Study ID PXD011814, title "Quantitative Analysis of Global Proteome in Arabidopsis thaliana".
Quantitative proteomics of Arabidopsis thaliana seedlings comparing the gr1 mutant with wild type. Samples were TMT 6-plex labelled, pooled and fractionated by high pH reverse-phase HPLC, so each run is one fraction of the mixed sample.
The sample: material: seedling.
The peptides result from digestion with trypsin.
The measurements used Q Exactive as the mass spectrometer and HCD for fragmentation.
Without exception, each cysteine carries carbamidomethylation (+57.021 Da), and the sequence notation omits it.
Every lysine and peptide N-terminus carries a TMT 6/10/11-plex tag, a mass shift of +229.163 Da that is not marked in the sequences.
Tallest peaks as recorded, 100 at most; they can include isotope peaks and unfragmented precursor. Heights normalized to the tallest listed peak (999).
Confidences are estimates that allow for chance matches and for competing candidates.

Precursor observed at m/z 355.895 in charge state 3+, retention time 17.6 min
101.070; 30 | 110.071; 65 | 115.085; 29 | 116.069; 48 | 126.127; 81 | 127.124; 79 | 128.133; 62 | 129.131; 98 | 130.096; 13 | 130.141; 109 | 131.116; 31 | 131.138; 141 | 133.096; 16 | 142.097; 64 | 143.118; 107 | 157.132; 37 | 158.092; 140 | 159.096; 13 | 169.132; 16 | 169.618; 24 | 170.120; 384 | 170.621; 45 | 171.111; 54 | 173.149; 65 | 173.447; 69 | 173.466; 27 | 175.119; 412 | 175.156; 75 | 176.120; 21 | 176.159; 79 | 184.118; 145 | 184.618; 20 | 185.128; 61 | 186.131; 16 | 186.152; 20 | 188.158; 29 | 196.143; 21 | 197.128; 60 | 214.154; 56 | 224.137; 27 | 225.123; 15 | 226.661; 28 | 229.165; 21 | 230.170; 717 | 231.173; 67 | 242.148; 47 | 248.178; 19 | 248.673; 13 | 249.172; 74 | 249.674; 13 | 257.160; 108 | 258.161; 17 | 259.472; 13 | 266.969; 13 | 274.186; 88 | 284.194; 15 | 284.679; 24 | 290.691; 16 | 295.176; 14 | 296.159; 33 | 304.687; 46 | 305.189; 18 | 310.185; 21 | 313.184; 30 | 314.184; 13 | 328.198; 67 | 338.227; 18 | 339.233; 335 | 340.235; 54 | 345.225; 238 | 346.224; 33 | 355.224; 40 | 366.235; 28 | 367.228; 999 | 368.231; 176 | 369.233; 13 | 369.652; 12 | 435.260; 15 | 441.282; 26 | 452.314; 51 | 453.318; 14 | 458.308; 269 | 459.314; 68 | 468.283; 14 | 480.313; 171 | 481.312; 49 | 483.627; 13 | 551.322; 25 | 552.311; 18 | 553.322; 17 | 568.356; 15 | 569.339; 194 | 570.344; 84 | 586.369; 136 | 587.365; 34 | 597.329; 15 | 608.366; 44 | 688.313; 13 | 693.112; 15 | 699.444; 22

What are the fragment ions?
175.12: y1, 274.19: y2, 345.23: y3, 458.31: y4, 586.37: y5, 699.44: y6, 367.23: b1, 184.12: b1^2, 480.31: b2, 608.37: b3, 304.69: b3^2, 158.09: y1-17, 257.16: y2-17, 328.20: y3-17, 441.28: y4-17, 569.34: y5-17, 339.23: a1, 452.31: a2, 143.12: AV-28 internal, 157.13: LA-28 internal, 171.11: AV internal, 185.13: LA internal, 214.15: IQ-28 internal, 242.15: IQ internal, 284.19: LAV internal, 313.18: QLA internal, 101.07: immonium Q, 110.07: immonium H, 230.17: cleaved tag, 126.13: reporter, 127.12: reporter, 128.13: reporter, 129.13: reporter, 130.14: reporter, 131.14: reporter, 159.10: y1-17 isotope, 176.12: y1 isotope, 184.62: b1^2 isotope, 186.13: LA internal isotope, 231.17: cleaved tag isotope, 258.16: y2-17 isotope, 305.19: b3^2 isotope, 340.24: a1 isotope, 368.23: b1 isotope, 369.23: b1 2nd isotope, 453.32: a2 isotope, 459.31: y4 isotope, 570.34: y5-17 isotope

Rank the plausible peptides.
HIQLAVR, probability 0.90; or HLQLAVR, probability 0.10
The sequence fits with Ile and with Leu.

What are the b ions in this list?
b1, b2 and b3.